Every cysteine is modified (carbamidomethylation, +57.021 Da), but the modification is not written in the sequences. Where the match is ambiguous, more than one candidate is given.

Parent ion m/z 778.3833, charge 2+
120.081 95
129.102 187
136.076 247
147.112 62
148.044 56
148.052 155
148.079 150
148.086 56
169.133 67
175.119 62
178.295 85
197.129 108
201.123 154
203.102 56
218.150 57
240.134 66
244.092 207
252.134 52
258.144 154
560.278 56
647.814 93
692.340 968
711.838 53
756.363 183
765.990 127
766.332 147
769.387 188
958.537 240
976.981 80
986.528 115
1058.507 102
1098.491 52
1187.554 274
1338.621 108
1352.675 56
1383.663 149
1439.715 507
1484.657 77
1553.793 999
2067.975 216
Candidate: ATPVELDFSQVEKA plus a sodium ion in place of a proton (+21.982 Da), site not determined [40%]
Precursor neutral mass: 1554.752 Da
Fragment matches: 692.340 y12^2, 1187.554 y10, 769.387 prec-H2O^2, 201.123 y2-NH3, 1383.663 y12, 1338.621 b12, 1058.507 y9, 120.081 imm(F), 218.150 y2, 252.134 b3-H2O

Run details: Enzyme: trypsin. Measured on Orbitrap Fusion Lumos. Fragments with a clear isotope pattern were recalculated as singly charged ions.